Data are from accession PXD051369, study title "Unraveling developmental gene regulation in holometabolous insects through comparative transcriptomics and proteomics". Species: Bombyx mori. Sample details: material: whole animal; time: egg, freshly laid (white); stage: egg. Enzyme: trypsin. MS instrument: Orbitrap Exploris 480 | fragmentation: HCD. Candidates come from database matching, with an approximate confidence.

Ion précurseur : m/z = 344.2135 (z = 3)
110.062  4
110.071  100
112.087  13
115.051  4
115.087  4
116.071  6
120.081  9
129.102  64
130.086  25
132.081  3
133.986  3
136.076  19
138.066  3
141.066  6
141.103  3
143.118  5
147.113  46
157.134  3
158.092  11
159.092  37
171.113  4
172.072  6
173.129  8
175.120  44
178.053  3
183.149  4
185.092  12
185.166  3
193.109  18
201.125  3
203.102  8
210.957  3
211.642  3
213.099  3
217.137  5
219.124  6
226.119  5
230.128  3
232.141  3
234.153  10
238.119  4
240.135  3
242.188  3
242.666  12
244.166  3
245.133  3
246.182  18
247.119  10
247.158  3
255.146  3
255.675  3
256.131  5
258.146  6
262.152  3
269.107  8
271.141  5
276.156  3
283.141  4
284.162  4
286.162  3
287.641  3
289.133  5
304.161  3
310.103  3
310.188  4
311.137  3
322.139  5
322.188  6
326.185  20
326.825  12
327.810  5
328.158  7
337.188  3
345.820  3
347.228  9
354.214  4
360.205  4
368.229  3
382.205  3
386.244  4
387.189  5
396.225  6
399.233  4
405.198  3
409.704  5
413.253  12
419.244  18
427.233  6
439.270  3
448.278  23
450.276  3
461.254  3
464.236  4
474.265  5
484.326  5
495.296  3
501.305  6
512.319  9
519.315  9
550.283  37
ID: LKGNVATTVK (confidence 0.99)
Modifications: none; Chemical formula: C45H83N13O14; Calculated monoisotopic mass: 1029.6182 Da; Intensity explained: 27%; Bond coverage: 7 of 9; From protein: Carboxylic ester hydrolase (A0A8R2AXK6); Location: 13-22; Organism: Bombyx mori; Precursor neutral mass: 1029.619 Da; Residues whose order the peaks leave open: L1-K2, G3-N4
Peak labels: 147.113 is y1, 246.182 is y2, 347.228 is y3, 448.278 is y4, 519.315 is y5, 242.188 is b2, 413.253 is b4, 512.319 is b5, 129.102 is y1-H2O, 130.086 is y1-NH3, 501.305 is y5-H2O, 141.103 is b3-H2O++, 396.225 is b4-NH3, 495.296 is b5-NH3, 484.326 is a5